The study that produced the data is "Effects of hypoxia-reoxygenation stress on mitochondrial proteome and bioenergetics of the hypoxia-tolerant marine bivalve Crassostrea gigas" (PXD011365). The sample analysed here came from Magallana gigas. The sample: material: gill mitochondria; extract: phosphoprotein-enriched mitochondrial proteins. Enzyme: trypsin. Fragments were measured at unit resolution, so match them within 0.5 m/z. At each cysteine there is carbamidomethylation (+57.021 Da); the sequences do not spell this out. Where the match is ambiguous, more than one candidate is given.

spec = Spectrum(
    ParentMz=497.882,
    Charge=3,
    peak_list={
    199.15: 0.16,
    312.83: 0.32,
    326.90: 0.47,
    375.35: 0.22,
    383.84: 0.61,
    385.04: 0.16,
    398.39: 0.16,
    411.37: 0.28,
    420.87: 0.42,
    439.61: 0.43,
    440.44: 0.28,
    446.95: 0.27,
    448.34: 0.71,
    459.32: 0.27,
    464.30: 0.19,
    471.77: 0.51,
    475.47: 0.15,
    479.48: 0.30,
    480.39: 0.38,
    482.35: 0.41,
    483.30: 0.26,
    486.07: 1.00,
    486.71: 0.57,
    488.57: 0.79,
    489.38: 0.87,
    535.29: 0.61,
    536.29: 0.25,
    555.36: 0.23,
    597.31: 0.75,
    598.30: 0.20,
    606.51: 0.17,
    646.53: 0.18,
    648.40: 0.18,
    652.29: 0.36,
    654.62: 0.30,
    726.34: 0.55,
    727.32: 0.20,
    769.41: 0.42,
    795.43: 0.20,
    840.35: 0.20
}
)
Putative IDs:
#1 CHAPWNEDATYK | probable
PTMs: only the fixed ones; Monoisotopic mass: 1490.6249 Da; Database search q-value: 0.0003
Assigned peaks: 411.37 = y3; 482.35 = y4; 597.31 = y5; 726.34 = y6; 840.35 = y7; 420.87 = y7++; 652.29 = b5; 326.90 = b5++; 383.84 = b6++; 448.34 = b7++; 464.30 = y4-H2O; 598.30 = y5 isotope; 727.32 = y6 isotope